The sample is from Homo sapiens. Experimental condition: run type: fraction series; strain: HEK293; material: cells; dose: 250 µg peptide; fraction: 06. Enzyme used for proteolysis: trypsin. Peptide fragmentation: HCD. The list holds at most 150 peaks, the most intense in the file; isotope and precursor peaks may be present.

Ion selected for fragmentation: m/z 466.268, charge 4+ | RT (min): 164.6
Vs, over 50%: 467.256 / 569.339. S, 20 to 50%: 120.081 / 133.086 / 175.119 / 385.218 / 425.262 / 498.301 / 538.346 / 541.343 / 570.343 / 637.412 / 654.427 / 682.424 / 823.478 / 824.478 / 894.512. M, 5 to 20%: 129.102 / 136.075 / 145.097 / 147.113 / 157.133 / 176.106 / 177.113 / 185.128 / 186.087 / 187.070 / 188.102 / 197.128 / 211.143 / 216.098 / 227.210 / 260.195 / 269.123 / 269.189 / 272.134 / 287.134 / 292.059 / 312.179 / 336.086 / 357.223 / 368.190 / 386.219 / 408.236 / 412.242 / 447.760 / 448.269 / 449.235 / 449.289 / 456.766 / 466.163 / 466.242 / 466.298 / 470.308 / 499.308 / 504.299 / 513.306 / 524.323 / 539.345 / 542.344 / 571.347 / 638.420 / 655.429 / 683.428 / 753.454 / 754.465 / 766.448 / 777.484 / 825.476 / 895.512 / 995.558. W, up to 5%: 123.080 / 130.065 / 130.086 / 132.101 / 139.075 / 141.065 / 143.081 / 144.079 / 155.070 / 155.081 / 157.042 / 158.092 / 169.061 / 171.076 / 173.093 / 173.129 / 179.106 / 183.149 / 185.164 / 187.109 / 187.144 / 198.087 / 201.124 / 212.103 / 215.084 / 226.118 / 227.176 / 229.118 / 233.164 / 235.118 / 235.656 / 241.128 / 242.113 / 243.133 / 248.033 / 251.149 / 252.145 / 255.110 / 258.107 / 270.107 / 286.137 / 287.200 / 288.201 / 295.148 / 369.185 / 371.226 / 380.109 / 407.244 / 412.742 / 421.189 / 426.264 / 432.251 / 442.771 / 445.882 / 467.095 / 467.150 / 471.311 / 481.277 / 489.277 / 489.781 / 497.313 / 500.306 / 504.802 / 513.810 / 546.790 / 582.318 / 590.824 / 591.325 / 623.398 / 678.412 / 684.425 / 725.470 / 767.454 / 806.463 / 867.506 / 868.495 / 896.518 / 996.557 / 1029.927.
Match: RDLIALANTAGEVLLHR [0.99]
Modifications: none; Molecular formula: C81H140N26O24; Intensity explained: 66%; Cleavages seen: 15 of 16; Organism: Homo sapiens; Observed mass: 1861.043 Da; Residues whose order the peaks leave open: R1-D2
Assignments: b5+ (569.339), y7+ (823.478), b6+ (682.424), b4+ (498.301), y4+ (538.346), y3+ (425.262), b3+ (385.218), y1+ (175.119), y5+ (637.412), y8+ (894.512), b5+ 13C (570.343), y7+ 13C (824.478), a5+ (541.343), a6+ (654.427), y2+ (312.179), b2+ (272.134), b6+ 13C (683.428), y8+ 13C (895.512), a4+ (470.308), b7+ (753.454), b4+ 13C (499.308), y4+ 13C (539.345), y8++ (447.760), y6+ (766.448), internal NT (216.098), internal IA-CO (157.133), y5+ 13C (638.420), internal ANT-H2O (269.123), b5+ 13C2 (571.347), b3-NH3+ (368.190), internal AN (186.087), y9+ (995.558), a6+ 13C (655.429), internal TA-CO (145.097), internal ANT (287.134), a5+ 13C (542.344), internal GE (187.070), b3+ 13C (386.219), y7++ (412.242), internal NT-CO (188.102), a3+ (357.223), y3-NH3+ (408.236), y7+ 13C2 (825.476), internal IA (185.128), a4+ 13C (471.311), y3+ 13C (426.264), y6+ 13C (767.454), internal TA-H2O (155.081), y9-H2O++ (489.277), internal NT-H2O (198.087), internal DL (229.118), internal DL-CO (201.124), internal GE-H2O (169.061), internal LH (251.149), y9+ 13C (996.557), y11++ 13C (591.325), y8+ 13C2 (896.518), internal GEV (286.137), a7+ (725.470), y2-NH3+ (295.148), internal AGE (258.107), y9-H2O++ 13C (489.781), b2-NH3+ (255.110), b4-NH3+ (481.277), b8+ (867.506), y10-NH3++ (546.790), y7++ 13C (412.742), y1-NH3+ (158.092), y11++ (590.824), internal LI (227.176), internal TA (173.093)